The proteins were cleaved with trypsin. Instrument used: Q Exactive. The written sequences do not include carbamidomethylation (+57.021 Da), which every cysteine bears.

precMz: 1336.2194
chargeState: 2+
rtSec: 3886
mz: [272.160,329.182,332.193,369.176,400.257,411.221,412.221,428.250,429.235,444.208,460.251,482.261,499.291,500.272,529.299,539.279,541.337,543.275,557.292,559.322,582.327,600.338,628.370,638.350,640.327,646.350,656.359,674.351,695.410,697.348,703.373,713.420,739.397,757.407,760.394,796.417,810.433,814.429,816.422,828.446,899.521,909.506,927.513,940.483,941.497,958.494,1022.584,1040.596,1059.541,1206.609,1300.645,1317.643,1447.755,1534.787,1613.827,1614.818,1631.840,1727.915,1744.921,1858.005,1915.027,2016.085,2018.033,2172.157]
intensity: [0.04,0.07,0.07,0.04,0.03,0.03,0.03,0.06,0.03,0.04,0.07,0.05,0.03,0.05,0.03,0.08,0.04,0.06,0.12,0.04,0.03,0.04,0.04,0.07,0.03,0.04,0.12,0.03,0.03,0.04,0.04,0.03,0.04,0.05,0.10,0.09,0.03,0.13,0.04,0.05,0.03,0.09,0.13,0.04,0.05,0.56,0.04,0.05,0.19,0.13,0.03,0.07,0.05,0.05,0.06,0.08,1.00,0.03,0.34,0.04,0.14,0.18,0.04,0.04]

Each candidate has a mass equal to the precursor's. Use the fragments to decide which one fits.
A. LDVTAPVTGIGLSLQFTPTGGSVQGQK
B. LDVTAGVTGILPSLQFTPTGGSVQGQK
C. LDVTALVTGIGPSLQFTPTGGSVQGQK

B
The number of matched b and y ions is 15 for A, 26 for B and 17 for C.

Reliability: almost certain
Fragment assignments:
332.193,y3
460.251,y4
559.322,y5
646.350,y6
703.373,y7
760.394,y8
958.494,y10
1059.541,y11
1206.609,y12
1447.755,y14
1534.787,y15
1631.840,y16
816.422,y16++
1744.921,y17
1858.005,y18
1915.027,y19
2016.085,y20
2172.157,y22
429.235,b4
500.272,b5
557.292,b6
656.359,b7
757.407,b8
814.429,b9
927.513,b10
1040.596,b11
940.483,y10-H2O
1317.643,y13-NH3
1613.827,y16-H2O
1614.818,y16-NH3
411.221,b4-H2O
482.261,b5-H2O
539.279,b6-H2O
638.350,b7-H2O
739.397,b8-H2O
796.417,b9-H2O
909.506,b10-H2O
1022.584,b11-H2O
529.299,a6
628.370,a7
899.521,a10
272.160,internal VTA
329.182,internal SLQ
674.351,internal PSLQFT